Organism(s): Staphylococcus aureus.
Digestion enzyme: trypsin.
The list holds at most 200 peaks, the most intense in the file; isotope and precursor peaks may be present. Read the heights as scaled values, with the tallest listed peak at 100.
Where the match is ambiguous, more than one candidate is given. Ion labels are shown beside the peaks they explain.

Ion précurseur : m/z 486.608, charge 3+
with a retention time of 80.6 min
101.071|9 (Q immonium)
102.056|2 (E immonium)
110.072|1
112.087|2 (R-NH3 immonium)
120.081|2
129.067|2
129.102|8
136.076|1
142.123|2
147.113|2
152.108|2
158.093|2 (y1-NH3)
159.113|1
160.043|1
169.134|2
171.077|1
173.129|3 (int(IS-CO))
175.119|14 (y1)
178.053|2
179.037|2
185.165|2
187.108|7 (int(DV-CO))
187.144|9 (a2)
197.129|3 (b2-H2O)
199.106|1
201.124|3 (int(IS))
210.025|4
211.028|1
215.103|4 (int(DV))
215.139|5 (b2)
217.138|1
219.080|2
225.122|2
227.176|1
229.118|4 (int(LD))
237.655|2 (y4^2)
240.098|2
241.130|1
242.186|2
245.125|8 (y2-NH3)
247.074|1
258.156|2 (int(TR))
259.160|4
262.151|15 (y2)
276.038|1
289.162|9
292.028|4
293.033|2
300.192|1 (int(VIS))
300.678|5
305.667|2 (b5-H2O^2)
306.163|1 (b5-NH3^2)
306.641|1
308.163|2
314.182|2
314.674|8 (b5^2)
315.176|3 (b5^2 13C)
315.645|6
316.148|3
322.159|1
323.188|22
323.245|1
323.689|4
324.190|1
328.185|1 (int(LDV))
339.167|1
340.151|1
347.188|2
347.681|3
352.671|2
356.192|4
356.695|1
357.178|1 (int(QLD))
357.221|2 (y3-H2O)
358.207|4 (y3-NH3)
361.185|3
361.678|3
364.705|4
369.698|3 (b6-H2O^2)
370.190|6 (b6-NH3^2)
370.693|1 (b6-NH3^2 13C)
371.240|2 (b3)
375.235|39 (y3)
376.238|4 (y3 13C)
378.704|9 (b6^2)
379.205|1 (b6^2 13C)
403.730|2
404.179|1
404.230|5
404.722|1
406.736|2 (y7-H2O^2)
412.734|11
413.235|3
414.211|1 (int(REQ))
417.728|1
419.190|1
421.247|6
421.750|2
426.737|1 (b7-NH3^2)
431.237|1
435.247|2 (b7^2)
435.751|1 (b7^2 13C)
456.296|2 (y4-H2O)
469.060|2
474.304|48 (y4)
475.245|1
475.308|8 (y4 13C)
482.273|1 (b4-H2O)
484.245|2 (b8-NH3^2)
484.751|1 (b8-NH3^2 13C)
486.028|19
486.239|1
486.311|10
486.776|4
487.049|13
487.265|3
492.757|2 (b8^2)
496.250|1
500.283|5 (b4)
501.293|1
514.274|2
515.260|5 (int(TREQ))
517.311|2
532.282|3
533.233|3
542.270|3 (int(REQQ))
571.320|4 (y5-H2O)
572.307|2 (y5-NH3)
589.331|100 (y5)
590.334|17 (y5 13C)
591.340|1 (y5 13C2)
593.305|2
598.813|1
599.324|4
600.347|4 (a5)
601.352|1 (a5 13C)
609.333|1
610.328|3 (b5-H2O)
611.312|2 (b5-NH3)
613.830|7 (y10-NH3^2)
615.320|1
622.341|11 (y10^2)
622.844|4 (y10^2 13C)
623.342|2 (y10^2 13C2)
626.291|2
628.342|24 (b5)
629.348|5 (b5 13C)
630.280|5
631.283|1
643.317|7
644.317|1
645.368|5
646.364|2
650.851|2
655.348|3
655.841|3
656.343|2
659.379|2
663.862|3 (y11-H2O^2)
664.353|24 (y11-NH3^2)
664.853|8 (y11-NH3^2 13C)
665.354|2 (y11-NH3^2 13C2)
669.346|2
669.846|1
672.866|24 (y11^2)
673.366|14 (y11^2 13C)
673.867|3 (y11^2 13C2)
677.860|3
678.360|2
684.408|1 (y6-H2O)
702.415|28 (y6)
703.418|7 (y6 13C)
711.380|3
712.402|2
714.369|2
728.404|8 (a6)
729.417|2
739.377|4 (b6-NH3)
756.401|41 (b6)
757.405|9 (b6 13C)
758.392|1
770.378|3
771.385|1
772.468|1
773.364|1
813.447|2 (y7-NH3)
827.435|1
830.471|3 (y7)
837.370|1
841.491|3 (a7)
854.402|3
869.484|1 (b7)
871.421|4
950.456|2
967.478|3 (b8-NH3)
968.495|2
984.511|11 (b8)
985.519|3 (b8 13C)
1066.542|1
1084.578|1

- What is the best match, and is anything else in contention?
  LTREQQLDVISR 99%

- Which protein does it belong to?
  Formate acetyltransferase (pflB, Q99WZ7), residues 732 to 743.

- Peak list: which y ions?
  y1, y2, y3, y4, y5, y6, y7, y10 and y11.

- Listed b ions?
  b2, b3, b4, b5, b6, b7 and b8.